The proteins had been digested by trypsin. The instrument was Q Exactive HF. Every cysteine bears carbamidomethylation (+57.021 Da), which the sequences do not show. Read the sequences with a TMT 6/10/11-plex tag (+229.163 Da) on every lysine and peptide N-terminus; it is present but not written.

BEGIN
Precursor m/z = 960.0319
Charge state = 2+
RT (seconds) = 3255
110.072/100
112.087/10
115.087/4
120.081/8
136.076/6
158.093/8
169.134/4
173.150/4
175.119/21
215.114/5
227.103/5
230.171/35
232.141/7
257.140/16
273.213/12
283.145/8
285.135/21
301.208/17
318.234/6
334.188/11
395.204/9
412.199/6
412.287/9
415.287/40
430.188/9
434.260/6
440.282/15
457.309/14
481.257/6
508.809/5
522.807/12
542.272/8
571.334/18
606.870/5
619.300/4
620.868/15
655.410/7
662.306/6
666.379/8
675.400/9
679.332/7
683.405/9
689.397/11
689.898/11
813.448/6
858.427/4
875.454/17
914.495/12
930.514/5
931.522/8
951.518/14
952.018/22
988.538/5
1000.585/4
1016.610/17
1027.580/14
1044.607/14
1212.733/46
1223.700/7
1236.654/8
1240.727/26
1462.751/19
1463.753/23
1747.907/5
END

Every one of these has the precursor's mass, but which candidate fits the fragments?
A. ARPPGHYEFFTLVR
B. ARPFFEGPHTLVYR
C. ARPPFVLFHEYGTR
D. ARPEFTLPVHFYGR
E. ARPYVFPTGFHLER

Choice D, ARPEFTLPVHFYGR. b and y ions matched to peaks: 4 for A, 4 for B, 4 for C, 19 for D and 4 for E.

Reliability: 99%
Assignments: {"175.12": "y1", "232.14": "y2", "395.20": "y3", "542.27": "y4", "679.33": "y5", "875.45": "y7", "988.54": "y8", "1236.65": "y10", "1462.75": "y12", "301.21": "b1", "457.31": "b2", "683.41": "b4", "931.52": "b6", "1044.61": "b7", "522.81": "b7 2+", "571.33": "b8 2+", "1240.73": "b9", "620.87": "b9 2+", "689.40": "b10 2+", "158.09": "y1-NH3", "215.11": "y2-NH3", "662.31": "y5-NH3", "858.43": "y7-NH3", "440.28": "b2-NH3", "666.38": "b4-NH3", "813.45": "b5-NH3", "914.50": "b6-NH3", "1027.58": "b7-NH3", "1223.70": "b9-NH3", "273.21": "a1", "655.41": "a4", "1016.61": "a7", "1212.73": "a9", "951.52": "p-NH3 2+", "227.10": "int. PE", "257.14": "int. HF-CO", "285.14": "int. HF", "334.19": "int. PVH", "481.26": "int. PVHF", "110.07": "immonium H", "112.09": "immonium R-NH3", "120.08": "immonium F", "136.08": "immonium Y", "230.17": "whole tag", "689.90": "b10 2+ M+1", "952.02": "p-NH3 2+ M+1", "1463.75": "y12 M+1"}